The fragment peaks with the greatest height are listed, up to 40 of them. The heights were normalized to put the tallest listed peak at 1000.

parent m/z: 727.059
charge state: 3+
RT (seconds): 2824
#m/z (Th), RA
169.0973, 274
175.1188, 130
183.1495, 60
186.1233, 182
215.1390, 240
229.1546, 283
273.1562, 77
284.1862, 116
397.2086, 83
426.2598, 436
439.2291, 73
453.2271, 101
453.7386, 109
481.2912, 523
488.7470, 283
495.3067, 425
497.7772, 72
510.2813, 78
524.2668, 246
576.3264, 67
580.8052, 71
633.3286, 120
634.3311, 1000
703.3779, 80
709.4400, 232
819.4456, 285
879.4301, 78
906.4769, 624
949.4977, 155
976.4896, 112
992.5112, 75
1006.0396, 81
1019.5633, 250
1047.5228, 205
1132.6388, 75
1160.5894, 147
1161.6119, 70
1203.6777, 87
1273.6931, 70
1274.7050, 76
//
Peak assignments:
  175.1188 y1 +R
  634.3311 y6
  819.4456 y8 +GK
  906.4769 y9 +S
  453.7386 y9^2
  1019.5633 y10 +I
  510.2813 y10^2
  1132.6388 y11 +L
  1203.6777 y12 +A
  1274.7050 y13 +A
  949.4977 y19^2
  1006.0396 y20^2 +L
  703.3779 y21^3 +P
  169.0973 b2 +AP
  397.2086 b4 +LD
  453.2271 b9^2
  976.4896 b10 +A
  488.7470 b10^2
  1047.5228 b11 +A
  524.2668 b11^2
  580.8052 b12^2 +L
  1273.6931 b13 +I
  186.1233 int. GK
  273.1562 int. SGK
First choice: APLDGHNSLAALISGKPGSAFR
Reliability: 0.99
Modifications: none
Chemical formula: C96H155N29O29
Measured neutral mass: 2178.155 Da
Residues the ladder does not order: G5-L9, G15-K16, P17-F21

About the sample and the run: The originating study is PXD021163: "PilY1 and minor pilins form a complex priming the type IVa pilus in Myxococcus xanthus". Source organism: Myxococcus xanthus DK 1622. Conditions of this sample: strain: DK1622 derivative. Protein cleavage by trypsin. The experiment used Q Exactive as its mass spectrometer.